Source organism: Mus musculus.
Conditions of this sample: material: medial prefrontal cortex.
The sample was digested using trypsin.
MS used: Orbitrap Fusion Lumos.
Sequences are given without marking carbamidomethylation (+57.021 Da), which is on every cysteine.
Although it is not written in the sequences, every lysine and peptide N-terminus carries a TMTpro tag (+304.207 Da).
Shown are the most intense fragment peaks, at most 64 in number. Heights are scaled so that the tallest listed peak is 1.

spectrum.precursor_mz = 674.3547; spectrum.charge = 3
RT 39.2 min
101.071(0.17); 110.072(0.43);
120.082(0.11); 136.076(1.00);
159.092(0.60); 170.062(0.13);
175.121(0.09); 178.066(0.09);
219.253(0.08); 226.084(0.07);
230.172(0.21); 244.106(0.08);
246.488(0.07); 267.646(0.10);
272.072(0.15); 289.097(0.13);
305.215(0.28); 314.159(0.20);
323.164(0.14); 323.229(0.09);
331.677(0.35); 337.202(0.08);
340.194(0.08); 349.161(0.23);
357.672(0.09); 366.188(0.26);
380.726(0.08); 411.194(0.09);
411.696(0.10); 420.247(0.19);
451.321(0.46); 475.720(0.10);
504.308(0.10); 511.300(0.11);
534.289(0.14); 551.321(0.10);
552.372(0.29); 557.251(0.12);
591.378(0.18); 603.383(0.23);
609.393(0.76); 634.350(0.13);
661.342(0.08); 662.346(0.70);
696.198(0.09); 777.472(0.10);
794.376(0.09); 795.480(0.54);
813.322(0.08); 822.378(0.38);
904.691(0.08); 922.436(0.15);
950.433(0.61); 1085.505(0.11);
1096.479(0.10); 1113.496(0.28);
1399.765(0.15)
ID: DNQCQYIWGTK, 0.99
Modifications: only the fixed ones | Elemental formula: C77[13C]14H139N19[15N]4O26S | Calculated monoisotopic mass: 2020.0333 Da | Precursor error: +4.4 ppm | Matched intensity: 61% | Backbone bonds with an ion: 10 of 10 | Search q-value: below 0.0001 | Protein: Disintegrin and metalloproteinase domain-containing protein 23 (Adam23, Q9R1V7) | Organism: Mus musculus
Ions assigned: y1 +K = 451.321, y2 +T = 552.372, y3 +G = 609.393, y4 +W = 795.480, b1 +D = 420.247, b2 +N = 534.289, b3 +Q = 662.346, b4 +C = 822.378, b5 +Q = 950.433, b6 +Y = 1113.496, y3-18 = 591.378, y4-18 = 777.472, b6-17 = 1096.479, a3 = 634.350, a5 = 922.436, a6 = 1085.505, int QC = 289.097, imm Q = 101.071, imm Y = 136.076, imm W = 159.092, tag ion = 305.215